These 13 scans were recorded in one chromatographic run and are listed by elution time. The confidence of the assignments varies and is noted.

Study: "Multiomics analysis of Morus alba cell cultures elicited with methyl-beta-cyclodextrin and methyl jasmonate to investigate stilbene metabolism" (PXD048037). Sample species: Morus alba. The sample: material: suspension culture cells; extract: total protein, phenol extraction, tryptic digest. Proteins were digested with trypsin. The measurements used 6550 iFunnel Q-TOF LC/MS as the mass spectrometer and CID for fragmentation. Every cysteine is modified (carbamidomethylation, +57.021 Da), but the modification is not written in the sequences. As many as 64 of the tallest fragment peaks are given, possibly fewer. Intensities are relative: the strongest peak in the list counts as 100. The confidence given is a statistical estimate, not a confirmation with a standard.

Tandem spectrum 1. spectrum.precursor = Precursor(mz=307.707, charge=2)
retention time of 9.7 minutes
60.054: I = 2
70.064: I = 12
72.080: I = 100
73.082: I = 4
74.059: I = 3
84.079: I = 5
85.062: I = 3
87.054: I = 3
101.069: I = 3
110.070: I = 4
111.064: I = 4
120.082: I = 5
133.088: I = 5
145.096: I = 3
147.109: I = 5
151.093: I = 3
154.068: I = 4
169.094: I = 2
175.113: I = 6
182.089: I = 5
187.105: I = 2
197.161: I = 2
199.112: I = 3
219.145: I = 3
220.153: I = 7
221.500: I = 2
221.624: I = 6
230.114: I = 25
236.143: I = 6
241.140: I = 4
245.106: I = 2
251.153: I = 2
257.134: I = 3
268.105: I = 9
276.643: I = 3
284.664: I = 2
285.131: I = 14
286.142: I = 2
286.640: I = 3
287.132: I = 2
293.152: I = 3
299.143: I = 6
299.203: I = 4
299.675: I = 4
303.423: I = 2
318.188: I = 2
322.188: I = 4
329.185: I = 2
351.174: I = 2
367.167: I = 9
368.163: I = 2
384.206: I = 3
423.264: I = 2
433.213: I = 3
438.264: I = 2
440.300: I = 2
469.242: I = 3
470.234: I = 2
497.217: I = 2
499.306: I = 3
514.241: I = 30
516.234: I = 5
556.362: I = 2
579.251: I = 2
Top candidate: none found

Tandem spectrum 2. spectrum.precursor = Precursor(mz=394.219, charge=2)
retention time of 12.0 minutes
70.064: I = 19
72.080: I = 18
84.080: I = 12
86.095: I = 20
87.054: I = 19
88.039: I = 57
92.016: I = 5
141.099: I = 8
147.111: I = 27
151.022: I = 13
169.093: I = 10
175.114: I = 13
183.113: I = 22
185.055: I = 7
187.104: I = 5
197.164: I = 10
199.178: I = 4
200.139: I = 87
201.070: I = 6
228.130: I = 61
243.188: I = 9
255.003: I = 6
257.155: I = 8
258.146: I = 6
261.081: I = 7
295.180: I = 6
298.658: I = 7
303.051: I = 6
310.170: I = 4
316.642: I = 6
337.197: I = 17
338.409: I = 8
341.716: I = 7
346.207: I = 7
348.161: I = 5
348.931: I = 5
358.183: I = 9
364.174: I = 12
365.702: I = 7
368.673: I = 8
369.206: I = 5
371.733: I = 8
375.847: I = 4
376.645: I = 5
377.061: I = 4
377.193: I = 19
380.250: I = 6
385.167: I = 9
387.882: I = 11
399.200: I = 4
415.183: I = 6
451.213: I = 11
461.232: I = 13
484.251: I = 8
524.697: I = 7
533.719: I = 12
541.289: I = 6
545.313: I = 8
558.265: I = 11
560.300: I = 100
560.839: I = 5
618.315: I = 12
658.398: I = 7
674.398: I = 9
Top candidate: NIVDAQK
Certainty: moderate
Peak identities: V immonium 72.080, K-NH3 immonium 84.080, L/I immonium 86.095, a1+ 87.054, D immonium 88.039, y1+ 147.111, a2+ 200.139, b2+ 228.130, y2-NH3+ 258.146, b3-NH3+ 310.170, y6++ 337.197, y3+ 346.207, y4+ 461.232, y5+ 560.300

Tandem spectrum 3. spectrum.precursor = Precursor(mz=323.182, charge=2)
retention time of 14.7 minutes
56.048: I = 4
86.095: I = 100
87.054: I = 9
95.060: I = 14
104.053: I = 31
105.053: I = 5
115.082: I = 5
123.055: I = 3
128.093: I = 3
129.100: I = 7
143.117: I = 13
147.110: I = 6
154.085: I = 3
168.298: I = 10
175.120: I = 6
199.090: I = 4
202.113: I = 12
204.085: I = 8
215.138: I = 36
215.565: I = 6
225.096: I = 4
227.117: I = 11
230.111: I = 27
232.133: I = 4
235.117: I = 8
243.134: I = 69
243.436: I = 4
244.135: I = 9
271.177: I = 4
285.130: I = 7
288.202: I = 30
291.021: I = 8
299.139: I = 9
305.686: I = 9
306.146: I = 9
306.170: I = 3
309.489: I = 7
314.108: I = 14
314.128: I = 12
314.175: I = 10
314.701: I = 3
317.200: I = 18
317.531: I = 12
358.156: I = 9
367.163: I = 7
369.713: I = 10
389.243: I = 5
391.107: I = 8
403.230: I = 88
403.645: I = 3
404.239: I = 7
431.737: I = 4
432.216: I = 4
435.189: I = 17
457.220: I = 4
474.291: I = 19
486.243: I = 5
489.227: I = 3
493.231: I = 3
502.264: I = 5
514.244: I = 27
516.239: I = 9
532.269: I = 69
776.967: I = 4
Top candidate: not identified

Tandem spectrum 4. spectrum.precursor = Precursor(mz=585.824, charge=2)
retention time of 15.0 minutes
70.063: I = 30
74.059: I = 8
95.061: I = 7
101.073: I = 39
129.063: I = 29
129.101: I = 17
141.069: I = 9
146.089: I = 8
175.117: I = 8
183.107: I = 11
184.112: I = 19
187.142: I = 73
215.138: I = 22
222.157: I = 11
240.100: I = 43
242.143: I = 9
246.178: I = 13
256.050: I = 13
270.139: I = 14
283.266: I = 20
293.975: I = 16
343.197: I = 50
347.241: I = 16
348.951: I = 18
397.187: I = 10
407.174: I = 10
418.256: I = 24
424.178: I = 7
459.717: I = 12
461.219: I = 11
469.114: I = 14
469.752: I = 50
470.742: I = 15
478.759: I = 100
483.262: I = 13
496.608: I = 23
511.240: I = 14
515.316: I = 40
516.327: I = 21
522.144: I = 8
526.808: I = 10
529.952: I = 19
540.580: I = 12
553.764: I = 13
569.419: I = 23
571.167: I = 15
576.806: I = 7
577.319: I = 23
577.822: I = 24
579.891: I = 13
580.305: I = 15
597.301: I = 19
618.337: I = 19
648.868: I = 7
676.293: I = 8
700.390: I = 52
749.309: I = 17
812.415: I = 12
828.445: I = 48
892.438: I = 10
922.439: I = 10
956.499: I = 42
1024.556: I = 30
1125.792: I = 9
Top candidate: not identified

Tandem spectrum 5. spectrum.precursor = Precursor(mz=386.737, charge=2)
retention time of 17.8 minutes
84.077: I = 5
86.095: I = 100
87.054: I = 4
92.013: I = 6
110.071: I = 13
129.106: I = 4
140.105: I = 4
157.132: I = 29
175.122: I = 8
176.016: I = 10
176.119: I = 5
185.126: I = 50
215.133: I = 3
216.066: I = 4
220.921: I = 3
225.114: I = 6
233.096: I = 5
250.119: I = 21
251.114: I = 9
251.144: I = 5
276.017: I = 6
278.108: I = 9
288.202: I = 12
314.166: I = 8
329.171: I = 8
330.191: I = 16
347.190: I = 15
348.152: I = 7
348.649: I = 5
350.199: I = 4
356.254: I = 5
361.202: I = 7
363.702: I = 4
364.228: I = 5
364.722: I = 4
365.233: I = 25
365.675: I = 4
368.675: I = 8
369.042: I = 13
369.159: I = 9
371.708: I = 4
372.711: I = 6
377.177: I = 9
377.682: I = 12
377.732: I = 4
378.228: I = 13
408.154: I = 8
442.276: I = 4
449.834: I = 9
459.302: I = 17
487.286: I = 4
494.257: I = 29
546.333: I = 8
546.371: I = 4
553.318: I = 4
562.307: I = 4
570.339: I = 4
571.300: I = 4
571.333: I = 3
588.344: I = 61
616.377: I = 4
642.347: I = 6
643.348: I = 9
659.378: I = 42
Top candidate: unassigned

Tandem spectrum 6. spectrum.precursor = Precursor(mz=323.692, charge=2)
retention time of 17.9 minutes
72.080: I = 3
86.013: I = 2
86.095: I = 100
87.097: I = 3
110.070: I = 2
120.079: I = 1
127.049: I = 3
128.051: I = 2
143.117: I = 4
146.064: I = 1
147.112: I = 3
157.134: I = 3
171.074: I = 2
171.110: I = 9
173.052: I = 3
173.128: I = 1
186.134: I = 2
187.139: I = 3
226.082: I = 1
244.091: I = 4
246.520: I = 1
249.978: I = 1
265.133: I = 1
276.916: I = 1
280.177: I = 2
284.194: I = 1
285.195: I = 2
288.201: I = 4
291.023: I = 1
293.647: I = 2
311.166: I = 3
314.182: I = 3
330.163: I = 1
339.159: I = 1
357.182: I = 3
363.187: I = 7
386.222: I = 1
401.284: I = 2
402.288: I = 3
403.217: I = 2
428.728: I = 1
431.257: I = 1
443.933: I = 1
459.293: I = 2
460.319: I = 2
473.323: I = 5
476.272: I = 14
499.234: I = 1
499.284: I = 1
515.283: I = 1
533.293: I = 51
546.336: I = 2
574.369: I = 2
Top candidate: unknown

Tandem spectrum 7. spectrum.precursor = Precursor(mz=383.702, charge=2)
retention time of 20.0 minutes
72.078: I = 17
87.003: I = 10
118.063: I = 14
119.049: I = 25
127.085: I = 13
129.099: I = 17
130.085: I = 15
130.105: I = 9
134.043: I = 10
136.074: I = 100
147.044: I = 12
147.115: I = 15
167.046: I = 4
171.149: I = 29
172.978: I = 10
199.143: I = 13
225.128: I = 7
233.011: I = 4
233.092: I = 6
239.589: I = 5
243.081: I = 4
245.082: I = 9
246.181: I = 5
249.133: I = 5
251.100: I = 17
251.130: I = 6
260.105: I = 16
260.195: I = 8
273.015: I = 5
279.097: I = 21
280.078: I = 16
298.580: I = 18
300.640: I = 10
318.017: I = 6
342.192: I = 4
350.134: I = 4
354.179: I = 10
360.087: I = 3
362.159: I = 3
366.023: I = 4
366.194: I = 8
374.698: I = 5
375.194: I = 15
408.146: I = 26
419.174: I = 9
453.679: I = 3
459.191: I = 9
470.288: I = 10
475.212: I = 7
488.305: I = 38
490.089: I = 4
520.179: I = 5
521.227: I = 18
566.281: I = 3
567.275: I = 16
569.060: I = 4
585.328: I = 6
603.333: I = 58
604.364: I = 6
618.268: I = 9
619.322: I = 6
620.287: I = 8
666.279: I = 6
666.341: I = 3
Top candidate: no reliable match

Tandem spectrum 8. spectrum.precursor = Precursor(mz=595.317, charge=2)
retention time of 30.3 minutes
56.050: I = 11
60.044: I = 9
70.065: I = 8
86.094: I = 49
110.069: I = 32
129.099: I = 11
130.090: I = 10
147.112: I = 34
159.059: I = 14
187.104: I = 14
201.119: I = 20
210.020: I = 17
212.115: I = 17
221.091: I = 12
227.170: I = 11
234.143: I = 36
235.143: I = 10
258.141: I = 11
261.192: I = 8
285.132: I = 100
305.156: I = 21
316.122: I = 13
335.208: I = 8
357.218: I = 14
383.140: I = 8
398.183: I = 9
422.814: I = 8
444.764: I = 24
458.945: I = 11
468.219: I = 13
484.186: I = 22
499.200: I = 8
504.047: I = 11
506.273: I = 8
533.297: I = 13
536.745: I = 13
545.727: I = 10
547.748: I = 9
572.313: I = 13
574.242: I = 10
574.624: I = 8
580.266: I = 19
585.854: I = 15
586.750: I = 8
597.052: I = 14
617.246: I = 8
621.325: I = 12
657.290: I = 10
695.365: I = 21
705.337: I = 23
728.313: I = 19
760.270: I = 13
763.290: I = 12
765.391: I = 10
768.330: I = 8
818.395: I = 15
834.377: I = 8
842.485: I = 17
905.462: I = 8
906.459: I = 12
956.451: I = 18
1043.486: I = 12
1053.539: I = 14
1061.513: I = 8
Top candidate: unassigned

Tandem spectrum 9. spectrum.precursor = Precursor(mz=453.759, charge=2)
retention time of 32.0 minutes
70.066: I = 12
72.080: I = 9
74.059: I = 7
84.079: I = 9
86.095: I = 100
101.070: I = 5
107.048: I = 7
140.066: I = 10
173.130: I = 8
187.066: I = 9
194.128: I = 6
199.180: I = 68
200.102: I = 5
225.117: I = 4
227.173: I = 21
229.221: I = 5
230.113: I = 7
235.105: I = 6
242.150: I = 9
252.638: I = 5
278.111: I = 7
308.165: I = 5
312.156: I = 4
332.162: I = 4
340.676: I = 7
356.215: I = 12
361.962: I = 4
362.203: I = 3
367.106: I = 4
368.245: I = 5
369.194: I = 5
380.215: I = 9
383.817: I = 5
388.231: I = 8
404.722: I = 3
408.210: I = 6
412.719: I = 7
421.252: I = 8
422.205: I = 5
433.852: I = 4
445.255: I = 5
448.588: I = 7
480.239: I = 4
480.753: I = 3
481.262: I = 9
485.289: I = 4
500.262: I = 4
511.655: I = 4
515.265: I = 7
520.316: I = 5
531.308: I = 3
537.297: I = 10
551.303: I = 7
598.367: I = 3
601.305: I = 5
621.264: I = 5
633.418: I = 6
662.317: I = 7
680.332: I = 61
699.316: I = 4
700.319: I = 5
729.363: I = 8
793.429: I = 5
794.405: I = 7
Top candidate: LIEYNVR
Certainty: moderate
Peak identities: V immonium 72.080, L/I immonium 86.095, a2+ 199.180, b2+ 227.173, y5-NH3++ 332.162, y5++ 340.676, b3+ 356.215, y3+ 388.231, y4+ 551.303, y5-H2O+ 662.317, y5+ 680.332, y6+ 793.429

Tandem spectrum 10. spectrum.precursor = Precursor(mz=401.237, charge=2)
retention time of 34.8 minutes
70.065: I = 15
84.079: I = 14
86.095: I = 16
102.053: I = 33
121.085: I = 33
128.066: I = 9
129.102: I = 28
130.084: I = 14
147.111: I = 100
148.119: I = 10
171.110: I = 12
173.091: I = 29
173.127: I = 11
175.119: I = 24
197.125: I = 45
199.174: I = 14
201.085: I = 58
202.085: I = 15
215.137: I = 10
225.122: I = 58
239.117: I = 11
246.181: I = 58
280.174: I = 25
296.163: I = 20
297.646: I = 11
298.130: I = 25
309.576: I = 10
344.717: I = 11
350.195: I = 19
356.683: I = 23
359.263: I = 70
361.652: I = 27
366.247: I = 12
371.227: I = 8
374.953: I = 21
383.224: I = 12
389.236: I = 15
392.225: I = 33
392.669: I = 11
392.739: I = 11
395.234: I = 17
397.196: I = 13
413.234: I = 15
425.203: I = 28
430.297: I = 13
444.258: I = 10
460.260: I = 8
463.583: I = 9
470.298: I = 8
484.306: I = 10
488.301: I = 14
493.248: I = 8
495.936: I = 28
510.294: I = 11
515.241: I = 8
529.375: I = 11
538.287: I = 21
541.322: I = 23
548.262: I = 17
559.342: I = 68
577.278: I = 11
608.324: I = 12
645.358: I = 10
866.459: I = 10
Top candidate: ELAELVK
Certainty: strong
Molecular formula: C36H64N8O12
Peak identities: K-NH3 immonium 84.079, L/I immonium 86.095, a1+ 102.053, y1-H2O+ 129.102, y1-NH3+ 130.084, y1+ 147.111, a2+ 215.137, b2-H2O+ 225.122, y2+ 246.181, y5++ 280.174, b3-H2O+ 296.163, y3+ 359.263, precursor-H2O++ 392.225, int. AELV 413.234, b4-H2O+ 425.203, y4-H2O+ 470.298, y4+ 488.301, b5-H2O+ 538.287, y5-H2O+ 541.322, y5+ 559.342

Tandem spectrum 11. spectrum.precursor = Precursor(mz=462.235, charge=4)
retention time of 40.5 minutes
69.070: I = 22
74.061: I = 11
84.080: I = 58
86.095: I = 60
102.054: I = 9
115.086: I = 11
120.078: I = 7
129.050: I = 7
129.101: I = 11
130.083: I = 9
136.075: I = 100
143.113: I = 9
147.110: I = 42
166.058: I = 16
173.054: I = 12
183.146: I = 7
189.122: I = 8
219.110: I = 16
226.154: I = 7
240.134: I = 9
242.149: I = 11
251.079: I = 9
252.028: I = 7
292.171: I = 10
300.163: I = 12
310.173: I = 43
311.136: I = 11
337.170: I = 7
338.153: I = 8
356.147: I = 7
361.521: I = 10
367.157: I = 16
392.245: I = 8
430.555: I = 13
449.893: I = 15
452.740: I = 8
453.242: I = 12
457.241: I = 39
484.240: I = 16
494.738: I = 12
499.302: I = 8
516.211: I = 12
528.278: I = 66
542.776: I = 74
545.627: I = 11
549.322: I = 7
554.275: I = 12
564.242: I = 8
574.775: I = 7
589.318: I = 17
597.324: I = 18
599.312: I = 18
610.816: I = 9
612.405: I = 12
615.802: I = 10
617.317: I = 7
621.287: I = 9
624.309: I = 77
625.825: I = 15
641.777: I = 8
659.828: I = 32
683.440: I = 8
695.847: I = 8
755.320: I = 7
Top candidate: KPEEITKEEYAAFYK
Certainty: very strong
Molecular formula: C86H128N18O27
Peak identities: y1++ 74.061, K-NH3 immonium 84.080, L/I immonium 86.095, E immonium 102.054, F immonium 120.078, y1-H2O+ 129.101, y1-NH3+ 130.083, Y immonium 136.075, y1+ 147.110, int. AF 219.110, b2+ 226.154, y5++ 300.163, y2+ 310.173, int. FY 311.136, y3+ 457.241, b4+ 484.240, y4+ 528.278, b9++ 542.776, y9++ 574.775, b5+ 597.324, y5+ 599.312, b10-NH3++ 615.802, b10++ 624.309, b11++ 659.828

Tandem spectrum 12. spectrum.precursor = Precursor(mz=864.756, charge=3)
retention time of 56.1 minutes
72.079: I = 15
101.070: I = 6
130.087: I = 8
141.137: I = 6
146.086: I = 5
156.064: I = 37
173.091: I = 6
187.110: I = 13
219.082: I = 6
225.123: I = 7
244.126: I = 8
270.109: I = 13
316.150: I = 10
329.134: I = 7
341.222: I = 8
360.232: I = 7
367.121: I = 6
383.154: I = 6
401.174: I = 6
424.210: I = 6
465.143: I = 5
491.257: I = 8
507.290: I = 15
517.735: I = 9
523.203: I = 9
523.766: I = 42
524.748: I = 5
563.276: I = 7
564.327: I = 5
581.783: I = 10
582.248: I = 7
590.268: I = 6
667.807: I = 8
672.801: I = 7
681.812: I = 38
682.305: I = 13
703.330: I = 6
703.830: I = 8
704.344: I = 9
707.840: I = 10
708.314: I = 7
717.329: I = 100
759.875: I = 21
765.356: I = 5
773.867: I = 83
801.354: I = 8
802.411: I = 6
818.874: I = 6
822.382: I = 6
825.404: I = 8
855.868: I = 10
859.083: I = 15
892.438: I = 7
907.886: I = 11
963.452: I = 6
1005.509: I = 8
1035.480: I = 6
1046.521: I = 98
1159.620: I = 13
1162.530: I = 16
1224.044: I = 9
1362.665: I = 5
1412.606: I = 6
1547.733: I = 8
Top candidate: no peptide assigned

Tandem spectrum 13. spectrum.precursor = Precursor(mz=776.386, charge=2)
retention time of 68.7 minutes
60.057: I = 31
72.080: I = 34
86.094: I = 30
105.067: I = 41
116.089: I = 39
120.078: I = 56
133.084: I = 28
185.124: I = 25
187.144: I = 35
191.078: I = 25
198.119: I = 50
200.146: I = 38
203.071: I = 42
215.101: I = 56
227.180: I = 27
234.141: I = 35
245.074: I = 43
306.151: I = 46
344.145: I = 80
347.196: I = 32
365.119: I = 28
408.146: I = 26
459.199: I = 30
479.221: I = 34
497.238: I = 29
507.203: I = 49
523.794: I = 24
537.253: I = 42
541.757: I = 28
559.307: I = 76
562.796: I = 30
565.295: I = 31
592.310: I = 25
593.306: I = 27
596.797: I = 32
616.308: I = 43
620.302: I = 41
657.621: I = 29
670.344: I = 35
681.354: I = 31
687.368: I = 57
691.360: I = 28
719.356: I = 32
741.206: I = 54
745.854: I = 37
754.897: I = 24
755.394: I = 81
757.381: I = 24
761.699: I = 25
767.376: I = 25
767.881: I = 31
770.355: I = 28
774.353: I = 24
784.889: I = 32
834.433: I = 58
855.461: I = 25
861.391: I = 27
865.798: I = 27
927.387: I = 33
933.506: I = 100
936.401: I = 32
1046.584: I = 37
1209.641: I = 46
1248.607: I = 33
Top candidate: unidentified